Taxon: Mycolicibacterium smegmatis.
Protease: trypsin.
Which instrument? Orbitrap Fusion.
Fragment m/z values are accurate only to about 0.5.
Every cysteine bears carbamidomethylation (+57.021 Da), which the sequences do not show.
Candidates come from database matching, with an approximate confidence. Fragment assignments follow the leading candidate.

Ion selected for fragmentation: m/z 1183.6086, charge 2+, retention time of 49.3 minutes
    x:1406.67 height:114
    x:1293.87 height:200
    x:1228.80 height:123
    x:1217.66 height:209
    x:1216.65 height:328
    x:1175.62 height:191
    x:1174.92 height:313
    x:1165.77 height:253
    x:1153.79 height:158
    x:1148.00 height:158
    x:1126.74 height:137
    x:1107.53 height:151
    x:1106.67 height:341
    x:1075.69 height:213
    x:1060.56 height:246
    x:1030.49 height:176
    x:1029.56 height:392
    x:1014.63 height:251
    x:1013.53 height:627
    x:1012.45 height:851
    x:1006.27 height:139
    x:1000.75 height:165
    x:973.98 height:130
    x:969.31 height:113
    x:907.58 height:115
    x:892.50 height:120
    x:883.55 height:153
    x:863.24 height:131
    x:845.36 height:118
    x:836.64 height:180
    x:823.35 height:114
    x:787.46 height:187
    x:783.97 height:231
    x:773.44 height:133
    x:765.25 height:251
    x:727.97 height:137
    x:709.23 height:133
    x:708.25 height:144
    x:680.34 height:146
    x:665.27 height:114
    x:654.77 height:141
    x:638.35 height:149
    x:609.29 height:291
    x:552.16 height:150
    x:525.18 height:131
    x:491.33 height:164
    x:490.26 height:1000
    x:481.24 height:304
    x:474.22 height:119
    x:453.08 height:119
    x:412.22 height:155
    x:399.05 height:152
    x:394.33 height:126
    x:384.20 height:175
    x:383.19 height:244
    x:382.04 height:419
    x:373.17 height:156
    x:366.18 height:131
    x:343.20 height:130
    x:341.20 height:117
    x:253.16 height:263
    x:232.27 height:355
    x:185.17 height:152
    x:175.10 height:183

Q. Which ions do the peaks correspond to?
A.
| m/z | ion |
|---|---|
| 175.10 | y_1+ |
| 490.26 | y_4+ |
| 907.58 | y_9+ |
| 1216.65 | y_12+ |
| 253.16 | b_2+ |
| 382.04 | b_3+ |
| 481.24 | b_4+ |
| 552.16 | b_5+ |
| 609.29 | b_6+ |
| 708.25 | b_7+ |
| 765.25 | b_8+ |
| 680.34 | a_7+ |
| 1174.92 | precursor-H2O++ |
| 491.33 | y_4+ iso1 |
| 1217.66 | y_12+ iso1 |

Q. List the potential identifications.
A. DHEVAGVGVTGKPVIAGSSDPAFR
Reliability: 0.99

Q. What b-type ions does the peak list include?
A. b2, b3, b4, b5, b6, b7 and b8.

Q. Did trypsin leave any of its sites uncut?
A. Missed sites: 0.